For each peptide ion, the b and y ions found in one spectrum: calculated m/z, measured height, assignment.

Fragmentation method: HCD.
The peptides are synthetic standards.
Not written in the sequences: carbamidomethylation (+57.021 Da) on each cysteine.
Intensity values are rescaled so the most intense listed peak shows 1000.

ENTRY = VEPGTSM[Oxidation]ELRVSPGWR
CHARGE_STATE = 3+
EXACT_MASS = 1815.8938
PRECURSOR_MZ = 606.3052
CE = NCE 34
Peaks
	Mz:175.119; int:183; ion:y1
	Mz:229.118; int:333; ion:b2
	Mz:258.140; int:33; ion:y4 2+
	Mz:418.220; int:17; ion:y3
	Mz:485.783; int:283; ion:y8 2+
	Mz:515.273; int:133; ion:y4
	Mz:550.304; int:67; ion:y9 2+
	Mz:602.305; int:67; ion:y5
	Mz:623.822; int:67; ion:y10 2+
	Mz:667.338; int:233; ion:y11 2+
	Mz:701.373; int:100; ion:y6
	Mz:717.862; int:283; ion:y12 2+
	Mz:728.859; int:50; ion:b14 2+
	Mz:746.372; int:883; ion:y13 2+
	Mz:794.899; int:1000; ion:y14 2+
	Mz:859.420; int:17; ion:y15 2+
	Mz:970.558; int:17; ion:y8

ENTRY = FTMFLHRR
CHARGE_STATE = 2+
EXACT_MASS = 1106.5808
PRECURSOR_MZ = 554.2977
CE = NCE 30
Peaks
	Mz:175.119; int:1000; ion:y1
	Mz:249.123; int:410; ion:b2
	Mz:291.185; int:30; ion:y4 2+
	Mz:331.220; int:40; ion:y2
	Mz:364.719; int:130; ion:y5 2+
	Mz:380.164; int:120; ion:b3
	Mz:430.240; int:320; ion:y6 2+
	Mz:468.279; int:140; ion:y3
	Mz:480.763; int:300; ion:y7 2+
	Mz:527.232; int:90; ion:b4
	Mz:581.363; int:110; ion:y4
	Mz:728.431; int:120; ion:y5
	Mz:777.375; int:80; ion:b6
	Mz:859.472; int:110; ion:y6
	Mz:933.476; int:400; ion:b7

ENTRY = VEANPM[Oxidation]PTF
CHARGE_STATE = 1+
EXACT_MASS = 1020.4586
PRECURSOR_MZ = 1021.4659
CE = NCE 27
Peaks
	Mz:229.118; int:30; ion:b2
	Mz:267.134; int:20; ion:y2
	Mz:300.155; int:20; ion:b3
	Mz:364.187; int:360; ion:y3
	Mz:414.198; int:100; ion:b4
	Mz:511.251; int:110; ion:b5
	Mz:608.275; int:1000; ion:y5
	Mz:658.286; int:320; ion:b6
	Mz:722.318; int:70; ion:y6
	Mz:793.355; int:30; ion:y7
	Mz:856.387; int:40; ion:b8